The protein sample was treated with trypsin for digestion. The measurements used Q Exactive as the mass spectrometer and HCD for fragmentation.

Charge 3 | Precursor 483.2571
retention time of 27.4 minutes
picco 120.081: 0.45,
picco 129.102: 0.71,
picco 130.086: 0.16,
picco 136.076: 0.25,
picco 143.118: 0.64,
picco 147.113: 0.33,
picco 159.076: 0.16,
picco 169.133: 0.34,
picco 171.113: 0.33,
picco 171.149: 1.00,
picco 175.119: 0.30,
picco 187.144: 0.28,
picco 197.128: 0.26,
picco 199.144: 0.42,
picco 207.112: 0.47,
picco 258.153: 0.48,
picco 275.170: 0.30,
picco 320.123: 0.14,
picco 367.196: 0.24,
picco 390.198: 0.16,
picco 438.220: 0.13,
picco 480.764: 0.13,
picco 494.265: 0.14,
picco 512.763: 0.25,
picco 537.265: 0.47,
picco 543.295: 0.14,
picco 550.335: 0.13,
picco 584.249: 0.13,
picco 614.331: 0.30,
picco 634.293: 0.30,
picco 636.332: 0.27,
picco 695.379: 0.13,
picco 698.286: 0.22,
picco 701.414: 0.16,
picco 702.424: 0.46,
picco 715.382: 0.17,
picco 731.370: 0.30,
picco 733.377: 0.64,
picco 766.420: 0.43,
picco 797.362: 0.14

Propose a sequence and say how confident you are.
KGM[Oxidation]PIATPVFDGAK (99%)

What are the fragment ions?
147.113,y1
275.170,y3
390.198,y4
537.265,y5
636.332,y6
733.377,y7
367.196,y7 2+
543.295,b5
614.331,b6
715.382,b7
129.102,y1-H2O
130.086,y1-NH3
550.335,b6-CH4SO
320.123,int. FDG
120.081,imm(F)

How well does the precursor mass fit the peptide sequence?
A theoretical m/z of 483.2586 puts the error at -3.2 ppm.